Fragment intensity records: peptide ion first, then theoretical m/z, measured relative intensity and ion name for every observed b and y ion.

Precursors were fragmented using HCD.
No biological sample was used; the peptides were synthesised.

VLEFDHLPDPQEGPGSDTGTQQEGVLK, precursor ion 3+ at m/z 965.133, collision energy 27
708.852:100 y14++,854.441:90 b7,1066.520:85 b9,
737.363:76 y15++,1420.674:48 b12,1175.590:46 y11,
914.440:45 y18++,1060.563:41 y10,1477.696:40 b13,
1416.697:38 y14,1473.718:35 y15,959.516:32 y9,
1291.632:30 b11,213.160:28 b2,741.357:28 b6,
260.197:26 y2,416.287:18 y4,1262.622:17 y12,
673.388:16 y6,545.329:16 y5,1319.644:16 y13,
147.113:15 y1,710.841:14 b12++,1341.120:12 y25++,
1020.479:12 y20++,739.352:11 b13++,1602.761:10 y16,
801.446:10 y7,902.494:10 y8,646.320:9 b11++,
342.202:9 b3,1276.599:6 y24++,859.905:5 b16++,
951.493:5 b8,967.942:5 b18++,801.884:5 y16++,
1163.573:4 b10,359.265:4 y3,1268.067:3 b24++

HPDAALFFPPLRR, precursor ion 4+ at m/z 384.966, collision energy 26
319.708:100 y5++,466.777:84 y7++,393.243:60 y6++,
492.220:55 b5,421.183:28 b4,523.319:24 y8++,
605.304:21 b6,638.410:16 y5,541.357:15 y4,
175.119:14 y1,235.119:13 b2,271.182:11 y4++,
752.373:4 b7,350.146:3 b3,558.837:1 y9++,
213.475:1 y5+++

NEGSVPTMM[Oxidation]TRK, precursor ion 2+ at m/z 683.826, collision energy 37
880.438:100 y7,244.093:58 b2,440.723:23 y7++,
388.146:23 b4,301.114:16 b3,1123.560:11 y10,
783.385:8 y6,979.506:7 y8,1066.538:4 y9,
404.262:3 y3,551.297:3 y4,490.257:3 y8++,
682.337:2 y5,147.113:1 y1

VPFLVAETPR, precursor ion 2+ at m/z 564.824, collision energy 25
515.290:100 y9++,672.367:44 y6,573.299:42 y5,
932.520:35 y8,785.452:28 y7,457.281:24 b4,
197.128:14 b2,344.197:14 b3,556.349:11 b5,
502.262:9 y4,1029.573:8 y9,373.219:6 y3,
466.764:5 y8++,627.386:4 b6,272.172:3 y2,
756.429:3 b7,336.687:1 y6++

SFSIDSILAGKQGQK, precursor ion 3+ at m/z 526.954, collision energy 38
716.405:100 y7,829.489:96 y8,645.368:67 y6,
235.108:43 b2,460.251:25 y4,1144.632:24 y11,
147.113:21 y1,332.193:21 y3,572.820:16 y11++,
942.573:15 y9,1029.605:14 y10,415.248:12 y8++,
588.346:12 y5,322.140:10 b3,629.362:8 y12++,
515.306:7 y10++,672.878:7 y13++,358.706:6 y7++,
471.790:5 y9++,323.188:3 y6++,275.171:2 y2

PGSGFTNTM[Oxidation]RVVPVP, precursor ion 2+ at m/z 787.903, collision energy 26
730.372:100 b14++,632.311:67 b12++,1263.615:52 b12,
680.838:34 b13++,312.192:25 y3,582.777:13 b11++,
1129.603:7 y10,116.071:6 y1,1164.547:4 b11,
446.203:4 b5,411.260:3 y4,1459.736:3 b14,
1028.556:3 y9,914.513:2 y8,242.114:2 b3,
533.243:2 b10++,299.135:2 b4,155.081:2 b2,
1333.693:2 y12,813.465:2 y7,1276.672:2 y11,
1420.725:1 y13,215.139:1 y2,1477.747:1 y14,
547.251:1 b6,661.294:1 b7,666.430:1 y6,
762.342:1 b8,739.377:1 y14++

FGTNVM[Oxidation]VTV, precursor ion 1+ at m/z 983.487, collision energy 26
765.360:100 b7,666.292:65 b6,519.256:42 b5,
465.238:38 y4,866.408:34 b8,420.188:14 b4,
564.306:8 y5,306.145:7 b3